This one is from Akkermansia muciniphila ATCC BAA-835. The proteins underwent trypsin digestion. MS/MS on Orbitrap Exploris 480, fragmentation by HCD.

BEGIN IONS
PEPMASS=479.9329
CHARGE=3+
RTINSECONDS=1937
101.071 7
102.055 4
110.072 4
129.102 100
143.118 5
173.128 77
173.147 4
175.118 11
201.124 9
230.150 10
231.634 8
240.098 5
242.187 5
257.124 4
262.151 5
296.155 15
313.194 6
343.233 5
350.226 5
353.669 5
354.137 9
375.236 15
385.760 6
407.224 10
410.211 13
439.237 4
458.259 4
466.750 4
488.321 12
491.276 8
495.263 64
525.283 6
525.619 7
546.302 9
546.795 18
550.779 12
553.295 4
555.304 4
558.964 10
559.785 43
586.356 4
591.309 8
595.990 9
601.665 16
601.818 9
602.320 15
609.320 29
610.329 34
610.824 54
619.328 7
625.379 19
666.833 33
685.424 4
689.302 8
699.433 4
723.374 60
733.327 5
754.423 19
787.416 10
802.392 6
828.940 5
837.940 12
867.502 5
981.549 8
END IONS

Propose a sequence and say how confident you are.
{"SIQQNLEHILSR": "near certain, 99%"}

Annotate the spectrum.
175.118 -> y1, 262.151 -> y2, 375.236 -> y3, 488.321 -> y4, 625.379 -> y5, 313.194 -> y5(2+), 754.423 -> y6, 867.502 -> y7, 981.549 -> y8, 491.276 -> y8(2+), 555.304 -> y9(2+), 619.328 -> y10(2+), 201.124 -> b2, 546.302 -> y9-H2O(2+), 546.795 -> y9-NH3(2+), 610.329 -> y10-H2O(2+), 610.824 -> y10-NH3(2+), 439.237 -> b4-H2O, 173.128 -> a2, 101.071 -> imm Q, 102.055 -> imm E, 110.072 -> imm H